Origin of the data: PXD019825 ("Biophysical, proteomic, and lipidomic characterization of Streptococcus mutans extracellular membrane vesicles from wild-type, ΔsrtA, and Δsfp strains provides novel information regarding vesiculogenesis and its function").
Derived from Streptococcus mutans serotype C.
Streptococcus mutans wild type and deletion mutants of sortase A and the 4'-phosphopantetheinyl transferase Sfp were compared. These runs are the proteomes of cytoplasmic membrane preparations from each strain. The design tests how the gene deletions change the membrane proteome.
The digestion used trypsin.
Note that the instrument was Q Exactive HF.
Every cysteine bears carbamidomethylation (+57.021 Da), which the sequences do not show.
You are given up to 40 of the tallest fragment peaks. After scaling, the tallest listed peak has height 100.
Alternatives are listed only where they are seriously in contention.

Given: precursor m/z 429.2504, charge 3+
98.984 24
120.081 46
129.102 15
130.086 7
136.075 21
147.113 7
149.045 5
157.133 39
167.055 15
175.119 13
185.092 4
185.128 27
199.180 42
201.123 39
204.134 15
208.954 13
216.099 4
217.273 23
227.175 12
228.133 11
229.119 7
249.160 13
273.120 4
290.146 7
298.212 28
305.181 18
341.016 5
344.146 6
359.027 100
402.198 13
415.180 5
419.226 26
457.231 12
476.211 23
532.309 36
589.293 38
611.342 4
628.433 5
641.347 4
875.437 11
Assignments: 147.113 -> y1, 204.134 -> y2, 305.181 -> y3, 419.226 -> y4, 532.309 -> y5, 875.437 -> y8, 185.128 -> b2, 298.212 -> b3, 641.347 -> b6, 129.102 -> y1-H2O, 130.086 -> y1-NH3, 402.198 -> y4-NH3, 157.133 -> a2, 273.120 -> internal NTG, 344.146 -> internal IDD, 457.231 -> internal LIDD
Interpretation: AILIDDILNTGK
Certainty: 0.99
Molecular formula: C57H100N14O19
Share of listed intensity explained: 36%
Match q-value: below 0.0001
From protein: Putative ribose-phosphate pyrophosphokinase 2 (prs2, Q8DU94)
Protein positions: 222-233
Species: Streptococcus mutans
Precursor neutral mass: 1284.729 Da
Stretches of unproven order: A1-I2